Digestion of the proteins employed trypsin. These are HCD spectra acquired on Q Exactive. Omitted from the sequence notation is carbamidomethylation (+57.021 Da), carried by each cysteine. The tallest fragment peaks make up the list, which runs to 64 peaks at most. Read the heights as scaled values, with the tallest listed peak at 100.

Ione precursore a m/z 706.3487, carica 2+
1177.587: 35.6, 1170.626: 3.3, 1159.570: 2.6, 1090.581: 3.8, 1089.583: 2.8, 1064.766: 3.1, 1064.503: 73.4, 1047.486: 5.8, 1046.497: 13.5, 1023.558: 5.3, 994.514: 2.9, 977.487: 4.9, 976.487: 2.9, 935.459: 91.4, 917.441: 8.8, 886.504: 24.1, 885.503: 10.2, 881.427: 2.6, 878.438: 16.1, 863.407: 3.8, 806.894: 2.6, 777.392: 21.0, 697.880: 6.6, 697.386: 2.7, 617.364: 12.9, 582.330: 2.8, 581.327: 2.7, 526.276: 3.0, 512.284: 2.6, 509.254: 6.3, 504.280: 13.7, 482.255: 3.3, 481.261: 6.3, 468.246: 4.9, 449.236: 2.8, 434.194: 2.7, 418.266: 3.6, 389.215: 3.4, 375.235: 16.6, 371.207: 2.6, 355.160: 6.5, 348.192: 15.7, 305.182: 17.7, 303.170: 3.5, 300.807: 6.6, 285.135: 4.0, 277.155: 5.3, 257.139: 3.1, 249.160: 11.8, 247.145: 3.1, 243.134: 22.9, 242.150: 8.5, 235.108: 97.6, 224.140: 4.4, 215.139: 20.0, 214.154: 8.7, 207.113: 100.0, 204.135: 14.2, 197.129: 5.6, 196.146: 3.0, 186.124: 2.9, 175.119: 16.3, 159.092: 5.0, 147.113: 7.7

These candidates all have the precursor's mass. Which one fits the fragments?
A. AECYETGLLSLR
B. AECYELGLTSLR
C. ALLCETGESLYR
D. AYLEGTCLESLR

Answer: D

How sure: almost certain, 99%
Annotation: 207.113 = a2, 235.108 = b2, 935.459 = y8, 1064.503 = y9, 1177.587 = y10, 243.134 = internal-LE, 777.392 = y6, 215.139 = internal-LE-CO, 375.235 = y3, 175.119 = y1, 878.438 = y7, 348.192 = b3, 504.280 = y4, 1046.497 = y9-H2O, 617.364 = y5, 249.160 = internal-YL-CO, 1047.486 = y9-NH3, 277.155 = internal-YL, 1159.570 = y10-H2O
Another precursor seems to contribute: QLFHPEQLITGK, 2+, precursor 705.89. Ions: 147.113 = y1, 204.135 = y2, 242.150 = b2, 305.182 = y3, 418.266 = y4, 526.276 = b4, 885.503 = y8